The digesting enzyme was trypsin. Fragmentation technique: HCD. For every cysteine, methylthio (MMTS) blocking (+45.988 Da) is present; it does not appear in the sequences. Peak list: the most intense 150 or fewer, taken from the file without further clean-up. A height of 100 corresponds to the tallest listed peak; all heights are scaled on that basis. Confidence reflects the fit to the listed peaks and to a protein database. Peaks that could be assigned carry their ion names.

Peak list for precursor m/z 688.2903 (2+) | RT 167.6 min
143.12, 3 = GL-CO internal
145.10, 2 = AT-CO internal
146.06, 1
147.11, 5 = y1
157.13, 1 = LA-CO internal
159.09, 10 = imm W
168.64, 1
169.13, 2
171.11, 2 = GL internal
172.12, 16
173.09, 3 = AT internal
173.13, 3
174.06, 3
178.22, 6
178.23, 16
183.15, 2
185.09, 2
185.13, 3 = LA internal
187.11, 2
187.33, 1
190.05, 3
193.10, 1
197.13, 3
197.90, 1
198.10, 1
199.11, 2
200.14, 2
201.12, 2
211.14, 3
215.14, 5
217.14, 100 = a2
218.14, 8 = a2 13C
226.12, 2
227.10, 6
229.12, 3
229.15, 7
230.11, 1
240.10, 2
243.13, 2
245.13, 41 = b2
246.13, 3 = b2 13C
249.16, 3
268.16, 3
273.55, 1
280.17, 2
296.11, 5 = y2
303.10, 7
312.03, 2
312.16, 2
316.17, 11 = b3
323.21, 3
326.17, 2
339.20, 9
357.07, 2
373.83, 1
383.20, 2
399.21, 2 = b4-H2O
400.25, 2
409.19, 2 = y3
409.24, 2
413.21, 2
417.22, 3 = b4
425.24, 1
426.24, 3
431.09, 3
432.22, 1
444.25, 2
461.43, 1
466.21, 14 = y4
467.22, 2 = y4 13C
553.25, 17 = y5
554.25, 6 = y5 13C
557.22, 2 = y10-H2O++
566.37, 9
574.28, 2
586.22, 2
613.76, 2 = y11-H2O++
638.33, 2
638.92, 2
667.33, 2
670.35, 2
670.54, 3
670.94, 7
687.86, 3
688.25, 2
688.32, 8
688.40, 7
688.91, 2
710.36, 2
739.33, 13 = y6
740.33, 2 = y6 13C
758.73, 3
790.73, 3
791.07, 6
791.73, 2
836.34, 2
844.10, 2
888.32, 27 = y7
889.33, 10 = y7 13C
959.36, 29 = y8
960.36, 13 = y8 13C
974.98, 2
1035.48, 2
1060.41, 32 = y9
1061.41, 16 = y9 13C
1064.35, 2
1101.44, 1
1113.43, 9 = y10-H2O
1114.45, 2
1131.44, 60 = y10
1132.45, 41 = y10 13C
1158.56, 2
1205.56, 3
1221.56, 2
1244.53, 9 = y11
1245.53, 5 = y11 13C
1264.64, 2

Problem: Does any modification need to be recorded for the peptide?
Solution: No, nothing to report.

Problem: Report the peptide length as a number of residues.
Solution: Its length is 12 residues.

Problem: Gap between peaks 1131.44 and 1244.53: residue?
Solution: Gap: 113.09 | Match: leucine or isoleucine (L/I) | Residue mass: 113.08

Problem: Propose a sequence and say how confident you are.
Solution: MLATACWSGLCK
Probability correct: 99%

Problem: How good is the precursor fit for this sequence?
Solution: Computed m/z 688.2886, giving +2.5 ppm error.

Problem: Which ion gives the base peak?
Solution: At m/z 217.14: a2, corresponding to the first 2 residues (ML), charge 1+, minus CO.